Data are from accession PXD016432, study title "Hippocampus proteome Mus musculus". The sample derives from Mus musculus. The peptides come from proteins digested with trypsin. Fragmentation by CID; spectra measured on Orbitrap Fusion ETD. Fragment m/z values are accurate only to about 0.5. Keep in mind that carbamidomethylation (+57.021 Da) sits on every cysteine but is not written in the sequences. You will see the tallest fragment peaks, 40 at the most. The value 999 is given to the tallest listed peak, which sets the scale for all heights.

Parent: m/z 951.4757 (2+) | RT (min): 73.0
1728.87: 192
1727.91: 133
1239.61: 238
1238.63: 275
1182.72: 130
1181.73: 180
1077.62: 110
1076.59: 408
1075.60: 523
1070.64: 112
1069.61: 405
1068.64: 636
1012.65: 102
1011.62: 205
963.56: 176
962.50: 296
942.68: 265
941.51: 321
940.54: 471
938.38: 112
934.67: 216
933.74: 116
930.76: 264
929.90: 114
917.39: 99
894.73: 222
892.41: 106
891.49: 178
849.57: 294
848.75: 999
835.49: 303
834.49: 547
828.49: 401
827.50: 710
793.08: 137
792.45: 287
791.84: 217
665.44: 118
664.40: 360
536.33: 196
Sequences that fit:
- [Carbamyl]-YITGDQLGALYQDFVR (90%)
Modified residues: carbamylation on the N-terminus | Chemical formula: C86H128N22O27 | Theoretical neutral mass: 1900.9319 Da | Intensity explained: 77% | Bonds covered: 10 of 15 | Organism: Mus musculus | Precursor neutral mass: 1900.937 Da | Stretches of unproven order: T3-Q6, D13-V15
Marked peaks: {"536.33": "y4", "664.40": "y5", "665.44": "y5 isotope", "791.84": "y14^2+", "827.50": "y6", "828.49": "y6 isotope", "834.49": "b7", "835.49": "b7 isotope", "848.75": "y15^2+", "891.49": "b8", "892.41": "b8 isotope", "940.54": "y7", "941.51": "y7 isotope", "962.50": "b9", "963.56": "b9 isotope", "1011.62": "y8", "1012.65": "y8 isotope", "1068.64": "y9", "1069.61": "y9 isotope", "1075.60": "b10", "1076.59": "b10 isotope", "1181.73": "y10", "1182.72": "y10 isotope", "1238.63": "b11", "1239.61": "b11 isotope", "1727.91": "b15"}